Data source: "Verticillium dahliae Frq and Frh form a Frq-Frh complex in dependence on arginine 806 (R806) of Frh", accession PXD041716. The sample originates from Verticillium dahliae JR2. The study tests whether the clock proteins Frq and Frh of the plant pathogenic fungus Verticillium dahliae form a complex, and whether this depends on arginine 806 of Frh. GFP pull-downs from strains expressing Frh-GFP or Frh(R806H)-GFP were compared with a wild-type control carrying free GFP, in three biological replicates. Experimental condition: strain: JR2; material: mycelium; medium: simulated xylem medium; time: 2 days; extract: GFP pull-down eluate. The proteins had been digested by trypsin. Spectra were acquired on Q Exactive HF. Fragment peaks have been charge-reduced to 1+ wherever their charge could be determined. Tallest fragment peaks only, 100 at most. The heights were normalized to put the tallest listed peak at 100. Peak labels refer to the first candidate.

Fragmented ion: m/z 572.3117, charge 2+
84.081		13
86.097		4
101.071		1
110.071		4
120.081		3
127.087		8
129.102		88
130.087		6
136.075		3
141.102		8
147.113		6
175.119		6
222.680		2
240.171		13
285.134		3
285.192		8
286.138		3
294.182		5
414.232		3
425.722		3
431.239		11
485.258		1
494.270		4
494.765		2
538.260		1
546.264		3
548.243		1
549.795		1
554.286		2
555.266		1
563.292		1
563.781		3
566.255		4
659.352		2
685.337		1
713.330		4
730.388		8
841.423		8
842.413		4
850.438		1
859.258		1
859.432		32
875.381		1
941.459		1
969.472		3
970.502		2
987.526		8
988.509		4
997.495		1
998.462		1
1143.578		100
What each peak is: {"147.113": "y1", "294.182": "y2", "431.239": "y3", "546.264": "y4", "659.352": "y5", "730.388": "y6", "859.432": "y7", "987.526": "y8", "494.270": "y8²⁺", "285.192": "b2", "414.232": "b3", "850.438": "b7", "425.722": "b7²⁺", "130.087": "y1-NH3", "841.423": "y7-H2O", "842.413": "y7-NH3", "970.502": "y8-NH3", "485.258": "y8-H2O²⁺", "129.102": "a1", "285.134": "internal HF", "84.081": "imm. K-NH3", "86.097": "imm. L/I", "110.071": "imm. H", "120.081": "imm. F"}
Peptide: (+57.02)-VKEALDHFK
How sure: moderate
Observed mass: 1142.609 Da